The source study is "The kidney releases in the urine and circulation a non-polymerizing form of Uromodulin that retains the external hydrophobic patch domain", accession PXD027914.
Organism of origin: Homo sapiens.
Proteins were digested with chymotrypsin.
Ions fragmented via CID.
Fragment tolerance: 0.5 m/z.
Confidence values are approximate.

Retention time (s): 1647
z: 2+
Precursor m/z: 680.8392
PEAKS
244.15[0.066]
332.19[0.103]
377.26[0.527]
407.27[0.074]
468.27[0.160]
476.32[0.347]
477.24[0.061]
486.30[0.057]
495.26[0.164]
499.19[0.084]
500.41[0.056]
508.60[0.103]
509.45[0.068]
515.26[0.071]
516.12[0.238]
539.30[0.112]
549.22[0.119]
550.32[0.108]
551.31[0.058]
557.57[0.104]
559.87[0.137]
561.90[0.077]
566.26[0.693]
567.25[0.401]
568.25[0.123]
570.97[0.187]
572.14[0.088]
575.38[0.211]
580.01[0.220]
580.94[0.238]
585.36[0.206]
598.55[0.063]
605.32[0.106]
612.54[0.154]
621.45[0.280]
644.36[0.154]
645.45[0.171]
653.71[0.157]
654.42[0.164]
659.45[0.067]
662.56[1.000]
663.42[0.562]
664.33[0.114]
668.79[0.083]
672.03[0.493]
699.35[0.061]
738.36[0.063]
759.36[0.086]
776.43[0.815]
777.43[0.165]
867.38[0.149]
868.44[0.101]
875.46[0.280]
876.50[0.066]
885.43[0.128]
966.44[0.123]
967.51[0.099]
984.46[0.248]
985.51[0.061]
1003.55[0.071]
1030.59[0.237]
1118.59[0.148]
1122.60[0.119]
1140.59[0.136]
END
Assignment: EIDQVNGEVRTT [0.99]
PTMs: none
Error: +0.6 ppm
Cleavages seen: 10 of 11
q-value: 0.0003
Peptide ends: one end was not made by the enzyme
Stretches of unproven order: E1-I2
Assigned peaks: [(377.26, "y_3"), (468.27, "b_4-H2O"), (476.32, "y_4"), (477.24, "y_4 iso1"), (486.30, "b_4"), (559.87, "y_10++"), (570.97, "b_10++"), (585.36, "b_5"), (605.32, "y_5"), (621.45, "b_11++"), (644.36, "y_6-H2O"), (662.56, "y_6"), (663.42, "y_6 iso1"), (672.03, "p-H2O++"), (699.35, "b_6"), (738.36, "b_7-H2O"), (759.36, "y_7-NH3"), (776.43, "y_7"), (777.43, "y_7 iso1"), (867.38, "b_8-H2O"), (875.46, "y_8"), (876.50, "y_8 iso1"), (885.43, "b_8"), (966.44, "b_9-H2O"), (984.46, "b_9"), (1003.55, "y_9"), (1118.59, "y_10"), (1122.60, "b_10-H2O"), (1140.59, "b_10")]